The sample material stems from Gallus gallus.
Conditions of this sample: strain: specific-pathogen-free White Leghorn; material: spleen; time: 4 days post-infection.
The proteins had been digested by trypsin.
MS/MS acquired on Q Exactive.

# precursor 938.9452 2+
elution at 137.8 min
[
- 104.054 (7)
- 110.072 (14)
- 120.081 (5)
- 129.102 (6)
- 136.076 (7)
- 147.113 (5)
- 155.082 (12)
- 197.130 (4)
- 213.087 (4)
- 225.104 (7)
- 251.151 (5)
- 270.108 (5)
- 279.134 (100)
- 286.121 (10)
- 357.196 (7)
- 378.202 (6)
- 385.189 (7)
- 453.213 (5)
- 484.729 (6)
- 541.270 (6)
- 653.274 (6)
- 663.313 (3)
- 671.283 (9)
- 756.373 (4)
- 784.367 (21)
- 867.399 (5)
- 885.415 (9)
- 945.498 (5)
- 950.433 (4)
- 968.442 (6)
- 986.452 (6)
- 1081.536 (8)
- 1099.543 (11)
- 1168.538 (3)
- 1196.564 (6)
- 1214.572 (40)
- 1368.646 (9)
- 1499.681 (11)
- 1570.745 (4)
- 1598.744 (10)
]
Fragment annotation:
  104.054 immonium M
  110.072 immonium H
  136.076 immonium Y
  155.082 int(PG)
  197.130 int(VP)
  213.087 int(DP)
  270.108 int(DPG)
  279.134 y2
  286.121 int(PGM)
  378.202 y3
  385.189 int(PGMV)
  453.213 b4
  484.729 b9-18^2
  541.270 b10-18^2
  653.274 b6-18
  663.313 y6
  671.283 b6
  756.373 a7
  784.367 b7
  867.399 b8-18
  885.415 b8
  968.442 b9-18
  986.452 b9
  1081.536 b10-18
  1099.543 b10
  1196.564 b11-18
  1214.572 b11
  1368.646 b13
  1499.681 b14
  1598.744 b15
Peptide: HSVESMITTLDPGMVPY
Confidence in the match: 0.99
Runners-up: none
Elemental formula: C82H129N19O27S2; Calculated mass: 1875.8747 Da; Mass error: +0.6 ppm; Matched intensity: 87%; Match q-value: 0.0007; Precursor neutral mass: 1875.876 Da; Order not shown by the fragments: H1-E4, S5-M6, P12-G13, P16-Y17